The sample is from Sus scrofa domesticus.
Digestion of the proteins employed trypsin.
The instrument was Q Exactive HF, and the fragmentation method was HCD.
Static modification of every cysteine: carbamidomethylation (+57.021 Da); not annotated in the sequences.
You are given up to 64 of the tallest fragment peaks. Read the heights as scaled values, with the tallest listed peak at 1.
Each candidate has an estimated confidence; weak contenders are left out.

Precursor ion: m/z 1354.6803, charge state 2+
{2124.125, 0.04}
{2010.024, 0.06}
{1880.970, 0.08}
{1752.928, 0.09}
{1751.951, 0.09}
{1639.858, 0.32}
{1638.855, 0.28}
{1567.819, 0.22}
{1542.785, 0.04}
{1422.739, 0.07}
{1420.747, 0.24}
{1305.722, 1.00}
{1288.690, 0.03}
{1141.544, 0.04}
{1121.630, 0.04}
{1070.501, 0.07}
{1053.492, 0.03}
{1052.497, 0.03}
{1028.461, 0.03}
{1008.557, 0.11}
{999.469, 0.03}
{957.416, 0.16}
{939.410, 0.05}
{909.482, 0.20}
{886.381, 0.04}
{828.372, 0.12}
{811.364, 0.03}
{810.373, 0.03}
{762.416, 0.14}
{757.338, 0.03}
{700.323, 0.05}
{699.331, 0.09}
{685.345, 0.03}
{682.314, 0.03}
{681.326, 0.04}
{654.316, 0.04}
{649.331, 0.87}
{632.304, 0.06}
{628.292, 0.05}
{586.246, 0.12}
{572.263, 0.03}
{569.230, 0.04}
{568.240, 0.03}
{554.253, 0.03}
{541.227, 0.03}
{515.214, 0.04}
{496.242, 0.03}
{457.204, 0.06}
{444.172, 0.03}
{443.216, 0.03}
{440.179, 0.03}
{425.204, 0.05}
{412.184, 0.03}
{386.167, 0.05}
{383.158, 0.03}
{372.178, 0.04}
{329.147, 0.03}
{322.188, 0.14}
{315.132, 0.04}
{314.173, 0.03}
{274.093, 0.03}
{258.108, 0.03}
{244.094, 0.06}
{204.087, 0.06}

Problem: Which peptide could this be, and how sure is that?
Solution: AADQAELEEIAFDPSLVFIPTEFR
Assignment confidence: 99%

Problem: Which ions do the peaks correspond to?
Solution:
244.094 int DQ
258.108 b3
314.173 int AEL
315.132 int ADQ
322.188 y2
329.147 int QAE
372.178 int ELE
386.167 b4
440.179 b5-NH3
443.216 int AELE
444.172 int DQAE
457.204 b5
568.240 b6-H2O
586.246 b6
632.304 y5-NH3
649.331 y5
681.326 b7-H2O
699.331 b7
762.416 y6
828.372 b8
909.482 y7
939.410 b9-H2O
957.416 b9
1008.557 y8
1052.497 b10-H2O
1053.492 b10-H2O M+1
1070.501 b10
1121.630 y9
1141.544 b11
1288.690 y11-NH3
1305.722 y11
1420.747 y12
1567.819 y13
1638.855 y14
1639.858 y14 M+1
1751.951 y15
1880.970 y16
2010.024 y17

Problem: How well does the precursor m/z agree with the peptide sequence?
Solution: With a calculated m/z of 1354.6763, the error comes to +2.9 ppm.

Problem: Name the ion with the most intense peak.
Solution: The signal at m/z 1305.722 corresponds to y11, namely the last 11 residues (PSLVFIPTEFR), charge 1+.